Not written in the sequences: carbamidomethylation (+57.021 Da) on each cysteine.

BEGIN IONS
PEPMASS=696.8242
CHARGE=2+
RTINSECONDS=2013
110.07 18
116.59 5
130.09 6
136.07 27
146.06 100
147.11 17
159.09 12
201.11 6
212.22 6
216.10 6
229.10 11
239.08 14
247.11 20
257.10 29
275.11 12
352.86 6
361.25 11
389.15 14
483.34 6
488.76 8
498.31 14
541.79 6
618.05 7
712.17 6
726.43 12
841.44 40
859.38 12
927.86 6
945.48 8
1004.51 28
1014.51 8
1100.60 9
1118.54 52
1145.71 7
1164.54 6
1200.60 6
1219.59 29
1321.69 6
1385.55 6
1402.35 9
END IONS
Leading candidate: [Acetyl]-MTNYDVEHTIK
How sure: 99%
Chemical formula: C60H93N15O21S
Monoisotopic mass: 1391.6391 Da
Explained intensity: 69%
Bond coverage: 7 of 10
Protein match: Annexin A6 (ANXA6, P08133)
Taxon: Homo sapiens
Measured neutral mass: 1391.634 Da
Order taken from the database: D5-E7, T9-I10
Explained peaks:
| m/z | ion |
|---|---|
| 147.11 | y1 +K |
| 361.25 | y3 +TI |
| 498.31 | y4 +H |
| 841.44 | y7 +DVE |
| 1004.51 | y8 +Y |
| 1118.54 | y9 +N |
| 1219.59 | y10 +T |
| 275.11 | b2 +[Acetyl]-MT |
| 389.15 | b3 +N |
| 130.09 | y1-NH3 |
| 257.10 | b2-H2O |
| 146.06 | a1 |
| 247.11 | a2 |
| 216.10 | int. TN |
| 110.07 | imm(H) |
| 136.07 | imm(Y) |

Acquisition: The sample under study is from Homo sapiens. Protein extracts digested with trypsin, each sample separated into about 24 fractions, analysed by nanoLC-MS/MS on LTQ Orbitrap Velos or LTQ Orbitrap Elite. Digestion: trypsin. Acquired with HCD fragmentation.